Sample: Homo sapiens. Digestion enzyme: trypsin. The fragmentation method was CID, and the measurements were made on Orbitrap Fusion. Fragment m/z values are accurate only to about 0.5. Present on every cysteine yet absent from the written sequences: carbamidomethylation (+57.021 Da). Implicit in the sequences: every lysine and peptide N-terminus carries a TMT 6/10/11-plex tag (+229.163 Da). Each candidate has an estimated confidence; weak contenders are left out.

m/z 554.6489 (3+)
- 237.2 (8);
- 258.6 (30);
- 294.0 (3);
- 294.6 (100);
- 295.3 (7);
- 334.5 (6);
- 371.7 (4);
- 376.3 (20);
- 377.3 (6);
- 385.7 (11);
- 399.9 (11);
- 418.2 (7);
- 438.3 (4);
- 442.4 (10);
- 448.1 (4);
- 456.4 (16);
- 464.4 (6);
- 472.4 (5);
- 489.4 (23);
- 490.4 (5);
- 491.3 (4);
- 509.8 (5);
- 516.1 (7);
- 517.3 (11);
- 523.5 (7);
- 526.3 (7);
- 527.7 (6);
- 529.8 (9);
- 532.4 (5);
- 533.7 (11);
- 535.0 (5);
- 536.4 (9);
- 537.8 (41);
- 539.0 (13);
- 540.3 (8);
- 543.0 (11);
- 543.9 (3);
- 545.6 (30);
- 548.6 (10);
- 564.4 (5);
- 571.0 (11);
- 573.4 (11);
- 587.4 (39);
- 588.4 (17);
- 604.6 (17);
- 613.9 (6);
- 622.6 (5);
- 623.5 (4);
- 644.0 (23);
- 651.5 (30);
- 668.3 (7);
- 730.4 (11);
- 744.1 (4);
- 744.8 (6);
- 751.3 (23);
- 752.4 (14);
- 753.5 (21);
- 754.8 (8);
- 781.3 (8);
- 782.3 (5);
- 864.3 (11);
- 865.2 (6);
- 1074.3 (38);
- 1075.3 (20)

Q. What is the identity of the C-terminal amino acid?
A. Arginine, symbol R.

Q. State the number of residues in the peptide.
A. 12 residues.

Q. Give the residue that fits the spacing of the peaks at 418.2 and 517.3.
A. Subtraction gives 99.1, which matches the residue mass of valine (V) (99.1).

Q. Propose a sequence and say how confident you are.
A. SRDPIIFSVGWR
P(correct): 0.99

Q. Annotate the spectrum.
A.
237.2: b2++
294.6: b3++
376.3: y6++
399.9: b5++
418.2: y3+
456.4: b6++ or b2-NH3+
489.4: y8++
517.3: y4+
529.8: b7++
537.8: y9++
548.6: precursor-H2O+++
573.4: b8++
651.5: b10++
668.3: b4-NH3+
751.3: y6+
752.4: y6+ 13C

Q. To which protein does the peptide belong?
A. Ribosome biogenesis protein BMS1 homolog (BMS1, Q14692), residues 938 to 949.

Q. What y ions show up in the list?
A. y3, y4, y6, y8 and y9.

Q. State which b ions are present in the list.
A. b2, b3, b5, b7, b8 and b10.

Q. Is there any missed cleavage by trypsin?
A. 1 found, after R2.